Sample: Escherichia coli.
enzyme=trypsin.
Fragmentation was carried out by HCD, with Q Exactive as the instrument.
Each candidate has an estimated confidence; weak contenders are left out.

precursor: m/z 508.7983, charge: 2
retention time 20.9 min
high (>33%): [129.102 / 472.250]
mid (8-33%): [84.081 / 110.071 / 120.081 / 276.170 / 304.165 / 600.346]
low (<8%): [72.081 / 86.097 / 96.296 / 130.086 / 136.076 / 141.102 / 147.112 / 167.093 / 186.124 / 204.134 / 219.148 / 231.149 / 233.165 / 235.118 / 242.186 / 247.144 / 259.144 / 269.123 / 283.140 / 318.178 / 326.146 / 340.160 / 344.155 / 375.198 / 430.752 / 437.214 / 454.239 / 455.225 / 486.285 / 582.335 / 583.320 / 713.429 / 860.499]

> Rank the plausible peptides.
(+57.02)-VFIKPGNGK [90%]

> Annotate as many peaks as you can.
72.08	immonium V
84.08	immonium K-NH3
86.10	immonium L/I
120.08	immonium F
129.10	a1
130.09	y1-NH3
147.11	y1
186.12	y2-H2O
204.13	y2
242.19	IK internal
269.12	PGN internal
276.17	a2
304.17	b2
318.18	y3
326.15	PGNG internal
375.20	y4
430.75	y8++
455.23	y5-NH3
472.25	y5
583.32	y6-NH3
600.35	y6
713.43	y7
860.50	y8

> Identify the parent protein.
Small ribosomal subunit protein uS9 (rpsI, P0A7X5), residues 19 to 27.

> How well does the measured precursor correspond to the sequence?
Theory gives m/z 508.7980; the error is then +0.6 ppm.